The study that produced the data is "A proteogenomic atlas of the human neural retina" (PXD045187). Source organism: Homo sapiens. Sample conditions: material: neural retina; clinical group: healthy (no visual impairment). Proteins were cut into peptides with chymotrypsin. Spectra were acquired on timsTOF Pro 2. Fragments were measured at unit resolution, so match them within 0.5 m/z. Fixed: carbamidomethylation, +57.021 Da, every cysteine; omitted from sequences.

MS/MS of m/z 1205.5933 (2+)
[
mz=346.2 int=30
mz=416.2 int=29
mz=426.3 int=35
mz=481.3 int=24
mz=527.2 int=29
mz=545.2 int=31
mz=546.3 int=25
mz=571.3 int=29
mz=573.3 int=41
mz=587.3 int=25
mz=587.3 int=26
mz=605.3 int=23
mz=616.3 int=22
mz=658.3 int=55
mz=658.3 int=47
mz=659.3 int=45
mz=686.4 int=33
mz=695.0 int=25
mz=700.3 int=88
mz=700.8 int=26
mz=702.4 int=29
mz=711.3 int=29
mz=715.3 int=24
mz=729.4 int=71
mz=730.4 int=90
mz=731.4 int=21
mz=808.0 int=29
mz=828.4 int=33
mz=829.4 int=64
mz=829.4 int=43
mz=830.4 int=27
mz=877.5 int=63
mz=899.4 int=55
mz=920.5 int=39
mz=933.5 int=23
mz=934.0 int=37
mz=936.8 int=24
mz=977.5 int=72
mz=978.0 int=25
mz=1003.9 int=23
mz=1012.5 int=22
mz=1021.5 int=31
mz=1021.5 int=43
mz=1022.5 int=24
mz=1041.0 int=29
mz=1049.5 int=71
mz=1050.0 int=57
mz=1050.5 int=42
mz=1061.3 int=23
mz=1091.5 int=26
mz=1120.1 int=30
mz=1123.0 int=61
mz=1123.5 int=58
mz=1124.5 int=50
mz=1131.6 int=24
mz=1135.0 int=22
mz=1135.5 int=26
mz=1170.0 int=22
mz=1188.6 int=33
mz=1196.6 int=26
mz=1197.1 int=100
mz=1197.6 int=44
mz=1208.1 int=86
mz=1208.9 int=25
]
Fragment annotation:
700.3	y6
829.4	y7
933.5	y17^2
1091.5	y20^2
1135.0	y21^2
1170.0	y22^2
416.2	b5
545.2	b6
658.3	b7
729.4	b8
828.4	b9
899.4	b10
527.2	b6-H2O
711.3	b8-H2O
1196.6	precursor-H2O^2
Proposed peptide: AASGEELAVAVAERVQEKDSGFF
Confidence: 99%
Next best: none in contention
Modified residues: none
Mass error: -3.8 ppm
Intensity explained: 24%
Bonds covered: 11 of 22
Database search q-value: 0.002
Protein: Retinaldehyde-binding protein 1 (RLBP1, P12271)
Location: 74-96
Protein's organism: Homo sapiens
Neutral mass: 2409.172 Da
Peptide ends: one end was not made by the enzyme
Order not fixed by the main ion series: G4-E5, V11-Q16, K18-F23